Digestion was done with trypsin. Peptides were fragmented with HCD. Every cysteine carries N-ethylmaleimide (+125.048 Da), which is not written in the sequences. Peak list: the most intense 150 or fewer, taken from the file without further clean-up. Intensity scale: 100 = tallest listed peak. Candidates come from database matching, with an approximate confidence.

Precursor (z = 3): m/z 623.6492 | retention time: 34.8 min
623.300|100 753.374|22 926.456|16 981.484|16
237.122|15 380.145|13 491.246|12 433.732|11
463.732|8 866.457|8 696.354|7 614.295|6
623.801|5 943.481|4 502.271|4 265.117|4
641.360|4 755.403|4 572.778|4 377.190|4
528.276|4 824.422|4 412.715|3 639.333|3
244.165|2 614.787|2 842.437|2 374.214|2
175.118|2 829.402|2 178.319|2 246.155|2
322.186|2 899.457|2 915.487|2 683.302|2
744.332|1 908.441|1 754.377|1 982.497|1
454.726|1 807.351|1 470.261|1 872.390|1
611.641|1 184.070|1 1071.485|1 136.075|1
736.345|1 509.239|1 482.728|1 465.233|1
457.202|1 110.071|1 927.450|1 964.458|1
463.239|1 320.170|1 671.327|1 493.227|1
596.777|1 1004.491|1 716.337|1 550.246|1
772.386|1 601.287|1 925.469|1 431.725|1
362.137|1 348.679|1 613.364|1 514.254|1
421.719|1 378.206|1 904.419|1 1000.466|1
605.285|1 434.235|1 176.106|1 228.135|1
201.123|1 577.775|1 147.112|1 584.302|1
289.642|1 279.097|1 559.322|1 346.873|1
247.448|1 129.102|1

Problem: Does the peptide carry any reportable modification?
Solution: The answer is no.

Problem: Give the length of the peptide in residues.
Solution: It has 17 residues.

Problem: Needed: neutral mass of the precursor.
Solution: Take the m/z, subtract 1.00728, multiply what remains by 3, and you get 1867.926 Da.

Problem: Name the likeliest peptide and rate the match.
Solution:
1. REELLNSTPGTSNPEPK	high, 99%

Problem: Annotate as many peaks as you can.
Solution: 129.10 [y1-H2O], 147.11 [y1], 244.17 [y2], 378.21 [b6++], 412.72 [b7-H2O++], 421.72 [b7++], 454.73 [y9-H2O++], 457.20 [PGTSN internal], 463.24 [b8-H2O++], 463.73 [y9++], 470.26 [y4], 514.25 [y10++], 528.28 [b4], 584.30 [y5], 613.36 [a5], 614.79 [y12++], 641.36 [b5], 755.40 [b6], 772.39 [y7], 824.42 [b7-H2O], 829.40 [y8], 842.44 [b7], 908.44 [y9-H2O], 915.49 [a8], 925.47 [b8-H2O], 926.46 [y9], 943.48 [b8]

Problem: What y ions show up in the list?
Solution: y1, y2, y4, y5, y7, y8, y9, y10 and y12.

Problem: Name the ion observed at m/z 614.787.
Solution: Ion y12++ is the peak at m/z 614.787: the last 12 residues (NSTPGTSNPEPK), charge 2+.

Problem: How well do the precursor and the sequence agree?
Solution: Theoretical m/z 623.6498; mass error -1.0 ppm.

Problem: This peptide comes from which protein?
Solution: RNA helicase (FGENESH: predicted gene_5.173, A0A0K3CDU6, Rhodotorula toruloides), residues 51 to 67.